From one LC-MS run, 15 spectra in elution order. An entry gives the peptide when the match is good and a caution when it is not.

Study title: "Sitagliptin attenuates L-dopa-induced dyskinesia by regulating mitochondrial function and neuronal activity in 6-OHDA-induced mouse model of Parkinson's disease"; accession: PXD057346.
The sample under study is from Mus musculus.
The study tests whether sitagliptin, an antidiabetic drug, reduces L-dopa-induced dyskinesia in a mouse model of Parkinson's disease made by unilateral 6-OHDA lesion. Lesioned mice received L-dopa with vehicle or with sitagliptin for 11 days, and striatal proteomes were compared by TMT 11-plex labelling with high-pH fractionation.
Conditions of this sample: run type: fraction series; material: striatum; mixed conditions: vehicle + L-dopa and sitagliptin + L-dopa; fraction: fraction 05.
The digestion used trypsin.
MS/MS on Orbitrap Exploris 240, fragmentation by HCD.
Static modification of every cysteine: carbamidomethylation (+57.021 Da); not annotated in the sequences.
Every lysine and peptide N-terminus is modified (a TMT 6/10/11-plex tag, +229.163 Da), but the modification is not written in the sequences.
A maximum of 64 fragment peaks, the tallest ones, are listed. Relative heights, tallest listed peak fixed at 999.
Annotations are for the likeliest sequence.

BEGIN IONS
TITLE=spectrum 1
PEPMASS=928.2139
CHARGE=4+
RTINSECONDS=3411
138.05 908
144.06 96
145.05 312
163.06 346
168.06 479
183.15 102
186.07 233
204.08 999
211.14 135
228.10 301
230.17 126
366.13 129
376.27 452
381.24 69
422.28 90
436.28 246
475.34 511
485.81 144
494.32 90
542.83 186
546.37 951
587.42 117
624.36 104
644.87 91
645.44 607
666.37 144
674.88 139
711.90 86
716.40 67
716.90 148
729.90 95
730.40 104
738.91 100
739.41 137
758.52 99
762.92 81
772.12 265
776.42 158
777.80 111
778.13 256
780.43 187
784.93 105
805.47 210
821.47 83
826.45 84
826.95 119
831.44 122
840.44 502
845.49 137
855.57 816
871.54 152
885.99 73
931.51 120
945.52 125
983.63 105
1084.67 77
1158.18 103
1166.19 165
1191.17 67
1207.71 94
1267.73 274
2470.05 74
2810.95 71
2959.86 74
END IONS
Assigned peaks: 204.08 (HexNAc oxonium) | 546.37 (y3+) | 138.05 (HexNAc fragment oxonium) | 855.57 (y6+) | 645.44 (y4+) | 475.34 (y2+) | 168.06 (HexNAc-2H2O oxonium) | 376.27 (y1+) | 1267.73 (Y1++) | 778.13 (Y0+++ 13C) | 436.28 (b3++) | 186.07 (HexNAc-H2O oxonium) | 542.83 (b5++) | 1166.19 (Y0++) | 871.54 (b3+) | 485.81 (b4++) | 666.37 (b7-NH3++) | 674.88 (b7++) | 845.49 (Y1+++) | 739.41 (b8++ 13C) | 211.14 (int PL) | 366.13 (HexHexNAc oxonium) | 230.17 (cleaved tag) | 587.42 (b1+) | 777.80 (Y0+++) | 983.63 (y7+) | 730.40 (b8-NH3++) | 624.36 (b6++) | 183.15 (int PL-CO) | 738.91 (b8++) | 758.52 (y5+) | 144.06 (HexNAc fragment oxonium) | 729.90 (b8-H2O++) | 381.24 (int PLVA)
Possible sequences:
#1 KFHVNYTQPLVAVK carrying about 1378 Da of N-glycan of unsettled composition - 90%

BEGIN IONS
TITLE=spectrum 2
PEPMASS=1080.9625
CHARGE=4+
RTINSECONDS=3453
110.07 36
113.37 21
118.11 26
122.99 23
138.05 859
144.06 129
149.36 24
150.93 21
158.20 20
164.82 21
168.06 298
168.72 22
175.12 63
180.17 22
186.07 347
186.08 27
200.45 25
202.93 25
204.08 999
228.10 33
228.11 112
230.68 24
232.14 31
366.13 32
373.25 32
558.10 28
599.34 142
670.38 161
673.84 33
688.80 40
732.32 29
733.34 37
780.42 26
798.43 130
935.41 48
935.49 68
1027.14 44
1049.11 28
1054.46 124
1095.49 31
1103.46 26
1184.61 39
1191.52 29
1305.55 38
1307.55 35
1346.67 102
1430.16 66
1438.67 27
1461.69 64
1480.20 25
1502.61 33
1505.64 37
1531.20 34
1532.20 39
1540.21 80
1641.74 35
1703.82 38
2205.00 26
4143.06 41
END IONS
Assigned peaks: 204.08 (HexNAc oxonium) | 138.05 (HexNAc fragment oxonium) | 186.07 (HexNAc-H2O oxonium) | 168.06 (HexNAc-2H2O oxonium) | 670.38 (y6+) | 599.34 (y5+) | 798.43 (y7+) | 144.06 (HexNAc fragment oxonium) | 1346.67 (y11+) | 1540.21 (Y1++) | 935.49 (y8+) | 1461.69 (y12+) | 175.12 (y1+) | 1027.14 (Y1+++) | 1703.82 (y14+) | 110.07 (immonium H) | 1641.74 (Y2++) | 673.84 (y11++) | 373.25 (y3+) | 366.13 (HexHexNAc oxonium) | 732.32 (b5+) | 1438.67 (Y0++) | 186.08 (int QG) | 780.42 (y7-H2O+)
Possible sequences:
#1 ANDSDQGANAEIDYTFHQAPEVVR, glycosylated (about 1444 Da of glycan, composition uncertain) - 90%

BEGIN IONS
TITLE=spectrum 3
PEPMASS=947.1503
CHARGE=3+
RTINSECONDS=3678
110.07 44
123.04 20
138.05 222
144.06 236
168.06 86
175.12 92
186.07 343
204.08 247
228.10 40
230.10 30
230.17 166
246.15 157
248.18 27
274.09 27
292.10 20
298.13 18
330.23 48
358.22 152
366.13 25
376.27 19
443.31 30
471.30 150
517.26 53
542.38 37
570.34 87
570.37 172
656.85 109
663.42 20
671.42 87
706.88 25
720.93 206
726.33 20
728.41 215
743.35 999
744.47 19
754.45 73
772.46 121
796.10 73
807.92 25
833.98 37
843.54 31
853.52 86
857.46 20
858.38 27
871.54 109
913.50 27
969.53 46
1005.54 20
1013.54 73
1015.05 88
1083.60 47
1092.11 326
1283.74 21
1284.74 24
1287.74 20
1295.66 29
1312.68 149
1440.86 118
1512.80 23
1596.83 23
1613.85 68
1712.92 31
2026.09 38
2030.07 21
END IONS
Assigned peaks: 743.35 (y7+) | 186.07 (HexNAc-H2O oxonium) | 1092.11 (Y0++) | 204.08 (HexNAc oxonium) | 144.06 (HexNAc fragment oxonium) | 138.05 (HexNAc fragment oxonium) | 728.41 (Y0+++) | 720.93 (b9++) | 570.37 (b3+) | 230.17 (cleaved tag) | 246.15 (y2+) | 358.22 (b1+) | 471.30 (b2+) | 1312.68 (y10+) | 772.46 (b5+) | 1440.86 (b9+) | 656.85 (y10++) | 871.54 (b6+) | 175.12 (y1+) | 570.34 (int PKD) | 671.42 (b4+) | 168.06 (HexNAc-2H2O oxonium) | 853.52 (b6-H2O+) | 796.10 (Y1+++) | 754.45 (b5-H2O+) | 1613.85 (y13+) | 517.26 (y5+) | 330.23 (a1+) | 969.53 (b14++) | 833.98 (b11++) | 542.38 (a3+) | 1712.92 (y14+) | 843.54 (a6+) | 443.31 (a2+) | 1295.66 (y10-NH3+) | 913.50 (y15++) | 274.09 (NeuAc-H2O oxonium) | 858.38 (y8+) | 366.13 (HexHexNAc oxonium) | 1512.80 (y12+) | 1596.83 (y13-NH3+) | 663.42 (b8++) | 292.10 (NeuAc oxonium) | 726.33 (y7-NH3+) | 744.47 (a5+) | 298.13 (int PEA)
Possible sequences:
#1 QLVTTVPKDPEAAEAR with O-linked sugar of composition HexNAc1Hex1NeuAc1 (+656.228 Da); the site is not settled - 90%

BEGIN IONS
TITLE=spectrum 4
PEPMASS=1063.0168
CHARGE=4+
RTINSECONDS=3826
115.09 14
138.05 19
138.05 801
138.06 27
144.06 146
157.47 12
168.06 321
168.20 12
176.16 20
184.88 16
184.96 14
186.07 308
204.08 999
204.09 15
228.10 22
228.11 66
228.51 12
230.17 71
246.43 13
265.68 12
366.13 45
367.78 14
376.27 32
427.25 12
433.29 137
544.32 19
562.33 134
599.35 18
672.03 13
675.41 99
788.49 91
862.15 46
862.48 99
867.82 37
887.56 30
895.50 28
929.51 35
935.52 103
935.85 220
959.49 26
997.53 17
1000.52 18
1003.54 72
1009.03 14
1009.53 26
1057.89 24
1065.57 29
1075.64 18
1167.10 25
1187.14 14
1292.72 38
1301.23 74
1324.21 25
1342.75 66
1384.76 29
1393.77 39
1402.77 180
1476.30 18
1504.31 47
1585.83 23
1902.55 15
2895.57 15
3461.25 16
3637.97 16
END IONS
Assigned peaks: 204.08 (HexNAc oxonium) | 138.05 (HexNAc fragment oxonium) | 168.06 (HexNAc-2H2O oxonium) | 186.07 (HexNAc-H2O oxonium) | 935.85 (Y1+++ 13C) | 1402.77 (Y1++) | 144.06 (HexNAc fragment oxonium) | 433.29 (y2+) | 562.33 (y3+) | 935.52 (Y1+++) | 675.41 (y4+) | 788.49 (y5+) | 1301.23 (Y0++) | 230.17 (cleaved tag) | 1504.31 (Y2++) | 366.13 (HexHexNAc oxonium) | 867.82 (Y0+++) | 376.27 (y1+) | 887.56 (y6+) | 544.32 (y3-H2O+) | 599.35 (b9++) | 1075.64 (y8+)
Possible sequences:
#1 GSVILRNVETNNSTVLIEGK, glycosylated (about 1648 Da of glycan, composition uncertain) - 90%

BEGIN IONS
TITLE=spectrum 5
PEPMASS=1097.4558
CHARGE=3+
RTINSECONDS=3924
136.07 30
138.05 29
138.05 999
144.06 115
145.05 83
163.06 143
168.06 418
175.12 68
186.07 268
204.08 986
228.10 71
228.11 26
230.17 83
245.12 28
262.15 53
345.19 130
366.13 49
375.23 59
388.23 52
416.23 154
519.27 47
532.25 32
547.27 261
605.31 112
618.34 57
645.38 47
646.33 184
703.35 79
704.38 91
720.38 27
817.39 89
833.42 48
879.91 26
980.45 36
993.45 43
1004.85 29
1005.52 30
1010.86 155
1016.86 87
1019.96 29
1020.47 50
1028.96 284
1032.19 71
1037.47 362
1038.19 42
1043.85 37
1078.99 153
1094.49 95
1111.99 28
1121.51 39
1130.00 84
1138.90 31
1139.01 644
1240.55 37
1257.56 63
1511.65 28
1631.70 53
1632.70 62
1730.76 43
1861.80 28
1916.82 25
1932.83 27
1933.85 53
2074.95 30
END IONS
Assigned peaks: 138.05 (HexNAc fragment oxonium) | 204.08 (HexNAc oxonium) | 1139.01 (Y1++) | 168.06 (HexNAc-2H2O oxonium) | 1037.47 (Y0++) | 186.07 (HexNAc-H2O oxonium) | 547.27 (b3+) | 646.33 (b4+) | 416.23 (b2+) | 345.19 (b1+) | 144.06 (HexNAc fragment oxonium) | 605.31 (y5+) | 1094.49 (y9+) | 704.38 (y6+) | 817.39 (b6+) | 230.17 (cleaved tag) | 703.35 (b5+) | 175.12 (y1+) | 1257.56 (y10+) | 375.23 (y3+) | 618.34 (a4+) | 262.15 (y2+) | 388.23 (a2+) | 366.13 (HexHexNAc oxonium) | 833.42 (y7+) | 519.27 (a3+) | 993.45 (y8+) | 980.45 (b7+) | 136.07 (immonium Y) | 245.12 (y2-NH3+)
Possible sequences:
#1 DAMVGNYTCEVTELSR plus an N-glycan near 1216 Da; its composition is open - 90%

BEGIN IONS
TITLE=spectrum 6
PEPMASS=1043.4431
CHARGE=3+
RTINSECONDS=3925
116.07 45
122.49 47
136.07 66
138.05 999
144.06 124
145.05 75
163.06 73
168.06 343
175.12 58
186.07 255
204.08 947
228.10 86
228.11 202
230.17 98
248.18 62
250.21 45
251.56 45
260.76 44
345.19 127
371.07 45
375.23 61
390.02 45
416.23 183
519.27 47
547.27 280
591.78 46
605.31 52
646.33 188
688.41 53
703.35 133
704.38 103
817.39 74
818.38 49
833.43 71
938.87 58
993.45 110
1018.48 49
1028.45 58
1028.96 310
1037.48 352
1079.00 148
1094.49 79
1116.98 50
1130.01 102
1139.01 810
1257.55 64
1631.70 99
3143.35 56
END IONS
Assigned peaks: 138.05 (HexNAc fragment oxonium) | 204.08 (HexNAc oxonium) | 1139.01 (Y1++) | 1037.48 (Y0++) | 168.06 (HexNAc-2H2O oxonium) | 547.27 (b3+) | 186.07 (HexNAc-H2O oxonium) | 646.33 (b4+) | 416.23 (b2+) | 703.35 (b5+) | 345.19 (b1+) | 144.06 (HexNAc fragment oxonium) | 993.45 (y8+) | 704.38 (y6+) | 230.17 (cleaved tag) | 1094.49 (y9+) | 817.39 (b6+) | 833.43 (y7+) | 136.07 (immonium Y) | 375.23 (y3+) | 175.12 (y1+) | 605.31 (y5+) | 519.27 (a3+)
Possible sequences:
#1 DAMVGNYTCEVTELSR, glycosylated (about 1054 Da of glycan, composition uncertain) - 90%

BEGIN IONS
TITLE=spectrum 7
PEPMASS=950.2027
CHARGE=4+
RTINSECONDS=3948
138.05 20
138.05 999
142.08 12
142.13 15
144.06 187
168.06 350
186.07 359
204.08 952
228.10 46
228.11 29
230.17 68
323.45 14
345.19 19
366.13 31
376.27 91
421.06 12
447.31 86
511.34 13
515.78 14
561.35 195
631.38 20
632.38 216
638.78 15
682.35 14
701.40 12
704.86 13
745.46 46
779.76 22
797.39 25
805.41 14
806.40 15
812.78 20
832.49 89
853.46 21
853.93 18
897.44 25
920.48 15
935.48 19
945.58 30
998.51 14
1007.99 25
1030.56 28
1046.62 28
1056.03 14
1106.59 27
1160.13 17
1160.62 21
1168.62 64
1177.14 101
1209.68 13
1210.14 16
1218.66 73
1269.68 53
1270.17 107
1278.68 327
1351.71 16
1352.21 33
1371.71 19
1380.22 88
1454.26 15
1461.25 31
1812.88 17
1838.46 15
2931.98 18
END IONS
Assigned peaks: 138.05 (HexNAc fragment oxonium) | 204.08 (HexNAc oxonium) | 186.07 (HexNAc-H2O oxonium) | 168.06 (HexNAc-2H2O oxonium) | 1278.68 (Y1++) | 632.38 (y4+) | 561.35 (y3+) | 144.06 (HexNAc fragment oxonium) | 1177.14 (Y0++) | 376.27 (y1+) | 832.49 (y6+) | 1380.22 (Y2++) | 447.31 (y2+) | 230.17 (cleaved tag) | 745.46 (y5+) | 1352.21 (Y1+Fuc++ 13C) | 1461.25 (Y3++) | 366.13 (HexHexNAc oxonium) | 945.58 (y7+) | 1046.62 (y8+) | 1030.56 (b7+) | 345.19 (b1+) | 1351.71 (Y1+Fuc++) | 920.48 (Y2+++) | 515.78 (b7++) | 1209.68 (y9+) | 704.86 (b10++)
Possible sequences:
#1 DRLSLSENYTLSIANAK with an N-glycan of about 1444 Da, composition not settled - 90%

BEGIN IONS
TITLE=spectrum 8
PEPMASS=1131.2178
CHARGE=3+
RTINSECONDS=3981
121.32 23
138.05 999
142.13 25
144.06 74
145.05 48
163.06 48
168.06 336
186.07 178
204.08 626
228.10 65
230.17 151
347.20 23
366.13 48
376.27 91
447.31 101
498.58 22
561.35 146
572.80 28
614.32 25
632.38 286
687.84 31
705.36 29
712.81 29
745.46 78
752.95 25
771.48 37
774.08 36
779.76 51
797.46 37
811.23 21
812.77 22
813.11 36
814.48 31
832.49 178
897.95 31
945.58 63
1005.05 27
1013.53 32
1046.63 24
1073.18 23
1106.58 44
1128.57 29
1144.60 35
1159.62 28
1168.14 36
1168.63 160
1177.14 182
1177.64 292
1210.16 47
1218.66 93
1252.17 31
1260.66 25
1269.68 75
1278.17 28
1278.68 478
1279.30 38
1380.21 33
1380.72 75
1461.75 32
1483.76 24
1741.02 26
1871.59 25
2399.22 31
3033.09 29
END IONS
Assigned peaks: 138.05 (HexNAc fragment oxonium) | 204.08 (HexNAc oxonium) | 1278.68 (Y1++) | 168.06 (HexNAc-2H2O oxonium) | 1177.64 (Y0++ 13C) | 632.38 (y4+) | 1177.14 (Y0++) | 832.49 (y6+) | 186.07 (HexNAc-H2O oxonium) | 230.17 (cleaved tag) | 561.35 (y3+) | 447.31 (y2+) | 376.27 (y1+) | 745.46 (y5+) | 1380.72 (Y2++ 13C) | 144.06 (HexNAc fragment oxonium) | 945.58 (y7+) | 366.13 (HexHexNAc oxonium) | 797.46 (b5-NH3+) | 1144.60 (b8+) | 1380.21 (Y2++) | 1013.53 (b7-NH3+) | 814.48 (b5+) | 572.80 (b8++) | 1005.05 (y16++) | 1046.63 (y8+)
Possible sequences:
#1 DRLSLSENYTLSIANAK, glycosylated (about 1038 Da of glycan, composition uncertain) - 90%

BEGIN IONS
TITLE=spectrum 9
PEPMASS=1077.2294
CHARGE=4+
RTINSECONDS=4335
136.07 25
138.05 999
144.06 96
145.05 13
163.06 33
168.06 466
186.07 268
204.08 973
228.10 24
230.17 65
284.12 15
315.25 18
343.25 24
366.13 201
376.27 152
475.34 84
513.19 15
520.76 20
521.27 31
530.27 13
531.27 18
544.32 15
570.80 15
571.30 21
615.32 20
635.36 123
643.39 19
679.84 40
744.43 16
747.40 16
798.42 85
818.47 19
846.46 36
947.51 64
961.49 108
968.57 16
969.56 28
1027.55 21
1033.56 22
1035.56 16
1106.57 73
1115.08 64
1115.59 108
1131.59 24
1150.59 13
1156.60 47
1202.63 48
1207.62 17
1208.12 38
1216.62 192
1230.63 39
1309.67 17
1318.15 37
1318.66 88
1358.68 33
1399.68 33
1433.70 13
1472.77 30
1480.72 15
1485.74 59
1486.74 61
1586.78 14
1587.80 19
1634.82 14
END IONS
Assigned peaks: 138.05 (HexNAc fragment oxonium) | 204.08 (HexNAc oxonium) | 168.06 (HexNAc-2H2O oxonium) | 186.07 (HexNAc-H2O oxonium) | 366.13 (HexHexNAc oxonium) | 1216.62 (Y1++) | 376.27 (y1+) | 635.36 (y3+) | 1115.59 (Y0++ 13C) | 961.49 (y5+) | 144.06 (HexNAc fragment oxonium) | 798.42 (y4+) | 475.34 (y2+) | 230.17 (cleaved tag) | 1115.08 (Y0++) | 1486.74 (y11+ 13C) | 1485.74 (y11+) | 1202.63 (y8+) | 136.07 (immonium Y) | 343.25 (b1+) | 1131.59 (y7+) | 1027.55 (b8+) | 643.39 (b4+) | 315.25 (a1+) | 744.43 (b5+) | 544.32 (b3+) | 284.12 (int PAD) | 1586.78 (y12+)
Possible sequences:
#1 ISNVTPADAGIYYCVK carrying about 2077 Da of N-glycan of unsettled composition - 90%

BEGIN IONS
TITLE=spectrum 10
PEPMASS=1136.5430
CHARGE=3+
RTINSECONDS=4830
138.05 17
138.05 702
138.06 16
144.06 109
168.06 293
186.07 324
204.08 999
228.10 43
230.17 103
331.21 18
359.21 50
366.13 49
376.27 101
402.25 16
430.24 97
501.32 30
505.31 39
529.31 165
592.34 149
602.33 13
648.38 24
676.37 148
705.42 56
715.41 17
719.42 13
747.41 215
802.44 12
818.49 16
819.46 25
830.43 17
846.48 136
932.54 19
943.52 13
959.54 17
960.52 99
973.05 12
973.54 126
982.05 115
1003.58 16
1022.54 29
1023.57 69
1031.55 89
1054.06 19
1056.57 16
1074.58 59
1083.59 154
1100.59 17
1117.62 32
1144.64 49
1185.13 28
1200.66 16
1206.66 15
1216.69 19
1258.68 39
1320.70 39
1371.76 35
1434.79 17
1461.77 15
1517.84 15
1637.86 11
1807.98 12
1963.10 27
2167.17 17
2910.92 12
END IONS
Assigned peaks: 204.08 (HexNAc oxonium) | 138.05 (HexNAc fragment oxonium) | 186.07 (HexNAc-H2O oxonium) | 168.06 (HexNAc-2H2O oxonium) | 747.41 (b5+) | 529.31 (b3+) | 1083.59 (Y1++) | 592.34 (y3+) | 676.37 (b4+) | 846.48 (b6+) | 982.05 (Y0++) | 144.06 (HexNAc fragment oxonium) | 230.17 (cleaved tag) | 376.27 (y1+) | 960.52 (b7+) | 430.24 (b2+) | 1031.55 (b8+) | 705.42 (y4+) | 359.21 (b1+) | 1144.64 (b9+) | 366.13 (HexHexNAc oxonium) | 505.31 (y2+) | 1258.68 (b10+) | 1371.76 (b11+) | 1117.62 (y8+) | 501.32 (a3+) | 1185.13 (Y2++) | 1963.10 (Y0+) | 819.46 (y5+) | 648.38 (a4+) | 1216.69 (y9+) | 331.21 (a1+) | 1434.79 (y11+) | 818.49 (a6+) | 402.25 (a2+) | 719.42 (a5+) | 802.44 (y5-NH3+)
Possible sequences:
#1 EAVFAVNALNISEK plus an N-glycan near 1444 Da; its composition is open - 90%

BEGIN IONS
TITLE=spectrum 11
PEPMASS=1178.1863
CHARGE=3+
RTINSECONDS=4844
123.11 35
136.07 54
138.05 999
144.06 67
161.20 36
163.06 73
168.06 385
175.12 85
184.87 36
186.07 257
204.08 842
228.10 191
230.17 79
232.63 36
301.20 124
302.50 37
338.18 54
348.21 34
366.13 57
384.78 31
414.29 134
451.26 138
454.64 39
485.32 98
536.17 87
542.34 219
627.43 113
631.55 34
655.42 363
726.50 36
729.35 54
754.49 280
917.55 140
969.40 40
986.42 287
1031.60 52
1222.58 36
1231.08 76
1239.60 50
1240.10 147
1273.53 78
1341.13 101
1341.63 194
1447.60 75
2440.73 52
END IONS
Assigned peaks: 138.05 (HexNAc fragment oxonium) | 204.08 (HexNAc oxonium) | 168.06 (HexNAc-2H2O oxonium) | 655.42 (b5+) | 986.42 (y7+) | 754.49 (b6+) | 186.07 (HexNAc-H2O oxonium) | 542.34 (b4+) | 1341.63 (Y1++ 13C) | 917.55 (b7+) | 451.26 (y3+) | 414.29 (b2+) | 301.20 (b1+) | 627.43 (a5+) | 1341.13 (Y1++) | 485.32 (b3+) | 536.17 (int PCYD) | 175.12 (y1+) | 230.17 (cleaved tag) | 1447.60 (y12+) | 144.06 (HexNAc fragment oxonium) | 366.13 (HexHexNAc oxonium) | 338.18 (y2+) | 729.35 (y5+) | 136.07 (immonium Y) | 1031.60 (b8+) | 1239.60 (Y0++) | 969.40 (y7-NH3+) | 726.50 (a6+)
Possible sequences:
#1 ALAGLVYNSSGTEPCYDIYR carrying about 1054 Da of N-glycan of unsettled composition - 90%

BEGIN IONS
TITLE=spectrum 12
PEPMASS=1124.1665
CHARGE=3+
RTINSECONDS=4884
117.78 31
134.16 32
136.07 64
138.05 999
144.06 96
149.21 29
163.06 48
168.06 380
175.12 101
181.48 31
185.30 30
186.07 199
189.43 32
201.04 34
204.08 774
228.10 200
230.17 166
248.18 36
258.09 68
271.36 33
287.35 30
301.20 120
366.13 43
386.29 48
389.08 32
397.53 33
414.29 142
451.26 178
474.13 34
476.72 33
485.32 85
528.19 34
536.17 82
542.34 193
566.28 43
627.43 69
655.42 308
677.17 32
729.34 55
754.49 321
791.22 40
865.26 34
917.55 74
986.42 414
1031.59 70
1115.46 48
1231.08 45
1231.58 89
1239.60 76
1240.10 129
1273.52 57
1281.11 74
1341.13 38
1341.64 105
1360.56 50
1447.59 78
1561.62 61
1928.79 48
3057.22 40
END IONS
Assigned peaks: 138.05 (HexNAc fragment oxonium) | 204.08 (HexNAc oxonium) | 986.42 (y7+) | 168.06 (HexNAc-2H2O oxonium) | 754.49 (b6+) | 655.42 (b5+) | 186.07 (HexNAc-H2O oxonium) | 542.34 (b4+) | 451.26 (y3+) | 230.17 (cleaved tag) | 414.29 (b2+) | 1240.10 (Y0++ 13C) | 301.20 (b1+) | 1341.64 (Y1++ 13C) | 175.12 (y1+) | 144.06 (HexNAc fragment oxonium) | 485.32 (b3+) | 536.17 (int PCYD) | 1447.59 (y12+) | 1239.60 (Y0++) | 917.55 (b7+) | 1031.59 (b8+) | 627.43 (a5+) | 258.09 (int PC) | 136.07 (immonium Y) | 729.34 (y5+) | 1360.56 (y11+) | 386.29 (a2+) | 1115.46 (y8+) | 566.28 (y4+) | 366.13 (HexHexNAc oxonium) | 1341.13 (Y1++) | 528.19 (Hex2HexNAc oxonium)
Possible sequences:
#1 ALAGLVYNSSGTEPCYDIYR, glycosylated (about 892 Da of glycan, composition uncertain) - 90%

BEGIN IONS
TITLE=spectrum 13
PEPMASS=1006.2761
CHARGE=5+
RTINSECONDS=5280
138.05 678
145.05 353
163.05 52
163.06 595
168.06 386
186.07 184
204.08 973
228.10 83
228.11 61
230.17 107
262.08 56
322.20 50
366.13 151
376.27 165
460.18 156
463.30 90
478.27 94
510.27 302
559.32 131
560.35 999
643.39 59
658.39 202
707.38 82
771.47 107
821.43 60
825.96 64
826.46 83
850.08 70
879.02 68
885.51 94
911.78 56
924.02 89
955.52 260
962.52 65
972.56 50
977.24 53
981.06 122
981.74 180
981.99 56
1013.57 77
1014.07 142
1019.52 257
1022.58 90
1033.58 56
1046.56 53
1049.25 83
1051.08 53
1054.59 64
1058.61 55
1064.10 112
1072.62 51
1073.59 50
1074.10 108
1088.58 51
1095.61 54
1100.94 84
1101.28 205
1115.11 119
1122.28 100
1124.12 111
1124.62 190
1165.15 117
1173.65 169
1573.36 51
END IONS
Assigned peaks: 560.35 (y3+) | 204.08 (HexNAc oxonium) | 138.05 (HexNAc fragment oxonium) | 168.06 (HexNAc-2H2O oxonium) | 510.27 (y7++) | 955.52 (y7-CH4SO+) | 1019.52 (y7+) | 658.39 (b4+) | 186.07 (HexNAc-H2O oxonium) | 376.27 (y1+) | 460.18 (int PTNM(+15.99)) | 366.13 (HexHexNAc oxonium) | 1014.07 (b14-NH3++) | 559.32 (b3+) | 230.17 (cleaved tag) | 771.47 (b5+) | 1122.28 (Y1+++) | 885.51 (b6+) | 478.27 (y7-CH4SO++) | 1022.58 (b14++) | 463.30 (y2+) | 707.38 (y4+) | 1013.57 (b14-H2O++) | 879.02 (b12++) | 1054.59 (Y0+++) | 821.43 (y5+) | 643.39 (y4-CH4SO+) | 262.08 (int NM(+15.99))
Possible sequences:
#1 SLEVLNLSSNKLWTVPTNM(+15.99)PSK plus an N-glycan near 1865 Da; its composition is open, taking the precursor as the M+1 isotope peak - 90%

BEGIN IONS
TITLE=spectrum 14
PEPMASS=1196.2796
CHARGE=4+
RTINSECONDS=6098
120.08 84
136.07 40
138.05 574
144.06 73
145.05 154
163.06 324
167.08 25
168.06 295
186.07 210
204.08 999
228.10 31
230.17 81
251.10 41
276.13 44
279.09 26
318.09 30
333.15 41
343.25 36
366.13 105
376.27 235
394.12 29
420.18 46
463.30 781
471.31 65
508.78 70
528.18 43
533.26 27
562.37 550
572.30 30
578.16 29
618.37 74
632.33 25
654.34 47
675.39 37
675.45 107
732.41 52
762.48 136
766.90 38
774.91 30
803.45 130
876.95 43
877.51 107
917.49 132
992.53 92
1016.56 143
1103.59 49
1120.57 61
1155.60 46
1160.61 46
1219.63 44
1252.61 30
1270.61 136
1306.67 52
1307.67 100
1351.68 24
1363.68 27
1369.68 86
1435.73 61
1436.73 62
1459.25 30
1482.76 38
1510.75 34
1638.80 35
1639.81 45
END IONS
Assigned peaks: none
Possible sequences: unidentified

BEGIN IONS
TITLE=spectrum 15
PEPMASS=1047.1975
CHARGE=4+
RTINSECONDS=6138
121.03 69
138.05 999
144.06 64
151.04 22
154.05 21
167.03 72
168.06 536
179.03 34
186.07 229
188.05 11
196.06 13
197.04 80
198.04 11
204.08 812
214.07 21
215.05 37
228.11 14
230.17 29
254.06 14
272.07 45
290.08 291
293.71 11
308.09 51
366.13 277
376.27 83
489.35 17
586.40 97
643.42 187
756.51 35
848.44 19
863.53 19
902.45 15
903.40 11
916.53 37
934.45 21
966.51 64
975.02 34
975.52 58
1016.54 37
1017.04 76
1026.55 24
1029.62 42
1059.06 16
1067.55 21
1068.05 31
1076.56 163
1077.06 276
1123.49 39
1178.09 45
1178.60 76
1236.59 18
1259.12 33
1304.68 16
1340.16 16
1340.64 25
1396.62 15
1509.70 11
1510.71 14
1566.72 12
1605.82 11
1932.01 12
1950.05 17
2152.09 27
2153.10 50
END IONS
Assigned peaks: 138.05 (HexNAc fragment oxonium) | 204.08 (HexNAc oxonium) | 168.06 (HexNAc-2H2O oxonium) | 290.08 (NeuGc-H2O oxonium) | 366.13 (HexHexNAc oxonium) | 1077.06 (Y1++ 13C) | 186.07 (HexNAc-H2O oxonium) | 643.42 (y4+) | 1076.56 (Y1++) | 586.40 (y3+) | 376.27 (y1+) | 1178.60 (Y2++ 13C) | 144.06 (HexNAc fragment oxonium) | 975.52 (Y0++ 13C) | 308.09 (NeuGc oxonium) | 1178.09 (Y2++) | 1029.62 (y7+) | 916.53 (y6+) | 756.51 (y5+) | 975.02 (Y0++) | 1259.12 (Y3++) | 230.17 (cleaved tag) | 489.35 (y2+) | 1340.16 (Y4++) | 1304.68 (y9+) | 903.40 (b6-NH3+) | 293.71 (y3++)
Possible sequences:
#1 NSTLCDLCIGPLK, glycosylated (about 2237 Da of glycan, composition uncertain) - 90%